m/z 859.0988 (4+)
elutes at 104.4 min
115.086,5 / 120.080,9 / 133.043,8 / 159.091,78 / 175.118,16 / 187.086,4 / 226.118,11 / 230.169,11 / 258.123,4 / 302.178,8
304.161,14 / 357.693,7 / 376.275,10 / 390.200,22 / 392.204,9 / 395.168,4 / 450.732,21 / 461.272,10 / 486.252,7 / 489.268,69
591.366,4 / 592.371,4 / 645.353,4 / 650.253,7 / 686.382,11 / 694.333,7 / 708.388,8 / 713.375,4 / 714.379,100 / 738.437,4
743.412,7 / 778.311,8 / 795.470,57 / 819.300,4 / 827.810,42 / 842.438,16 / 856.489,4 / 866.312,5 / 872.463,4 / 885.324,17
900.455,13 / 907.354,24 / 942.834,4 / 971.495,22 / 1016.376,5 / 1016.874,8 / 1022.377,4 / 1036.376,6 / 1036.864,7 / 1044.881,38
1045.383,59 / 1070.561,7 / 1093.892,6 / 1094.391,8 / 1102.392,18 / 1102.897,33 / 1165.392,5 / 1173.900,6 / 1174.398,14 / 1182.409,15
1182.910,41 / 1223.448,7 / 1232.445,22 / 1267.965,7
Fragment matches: immonium F 120.080, immonium C(cam) 133.043, immonium W 159.091, y(1) 175.118, internal-PQ 226.118, intact tag 230.169, internal-WA 258.123, y(2) 304.161, b(1) 390.200, a(2) 461.272, b(2) 489.268, y(5) 650.253, a(4) 686.382, b(4) 714.379, y(6) 778.311, y(13)-NH3^2+ 819.300, y(13)^2+ 827.810, a(5) 872.463, y(14)^2+ 885.324, b(5) 900.455, y(7) 907.354, y(15)^2+ 942.834, b(6) 971.495, y(16)^2+ 1016.376, y(16)^2+ isotope 1016.874, y(8) 1022.377, y(17)-NH3^2+ 1036.376, y(17)^2+ 1044.881, y(17)^2+ isotope 1045.383, b(7) 1070.561, y(18)^2+ 1102.392, y(18)^2+ isotope 1102.897, y(19)-NH3^2+ 1173.900, y(19)-NH3^2+ isotope 1174.398, y(19)^2+ 1182.409, y(19)^2+ isotope 1182.910, y(10) 1223.448
Putative IDs:
* (tmt)-C(cam)VPQWAVC(cam)N(deam)GFDDC(cam)RDNSDEQGC(cam)EER (highly likely)
Monoisotopic mass: 3432.3703 Da
Explained intensity: 75%
Bonds covered: 19 of 25
From protein: EGF-like domain-containing protein (LRP2, A0ABI8A380)
Residues: 3690-3715
Species: Felis catus
Observed mass: 3432.366 Da
Stretches of unproven order: P3-Q4, C14-D16, N17-S18, G22-E24

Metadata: Sample origin: Felis catus. Protein cleavage by trypsin. Measurements were performed with Orbitrap Fusion Lumos as the instrument.